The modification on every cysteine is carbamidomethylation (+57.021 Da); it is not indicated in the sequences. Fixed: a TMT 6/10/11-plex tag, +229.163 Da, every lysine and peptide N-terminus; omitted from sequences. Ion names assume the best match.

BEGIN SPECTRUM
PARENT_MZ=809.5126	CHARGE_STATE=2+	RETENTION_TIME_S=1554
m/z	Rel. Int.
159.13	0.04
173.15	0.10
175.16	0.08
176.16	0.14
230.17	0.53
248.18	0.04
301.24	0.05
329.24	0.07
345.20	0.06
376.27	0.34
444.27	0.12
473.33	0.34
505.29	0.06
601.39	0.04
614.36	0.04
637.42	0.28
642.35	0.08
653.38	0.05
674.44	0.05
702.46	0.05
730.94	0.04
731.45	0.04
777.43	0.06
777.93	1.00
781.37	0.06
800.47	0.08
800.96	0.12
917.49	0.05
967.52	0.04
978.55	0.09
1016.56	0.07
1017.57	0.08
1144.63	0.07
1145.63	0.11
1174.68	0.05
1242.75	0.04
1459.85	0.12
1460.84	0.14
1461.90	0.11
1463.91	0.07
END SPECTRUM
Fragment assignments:
  376.27 y1
  674.44 y4
  637.42 y7++
  345.20 b1
  702.46 b2
  1242.75 b7
  230.17 whole tag
Match: DKIENAIK
Estimated confidence: 99%
Monoisotopic mass: 1617.0070 Da | Precursor mass error: +2.3 ppm | Bond coverage: 4 of 7 | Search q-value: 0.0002 | Protein's organism: Oceanidesulfovibrio marinus | Precursor neutral mass: 1617.011 Da

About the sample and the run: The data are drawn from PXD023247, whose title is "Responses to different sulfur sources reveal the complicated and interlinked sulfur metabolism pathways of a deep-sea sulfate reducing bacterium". Source organism: Oceanidesulfovibrio marinus. Recorded for this sample: run type: fraction series; strain: CS1; material: cells. Proteolytic enzyme: trypsin. Fragmentation was carried out by HCD, with Q Exactive Plus as the instrument.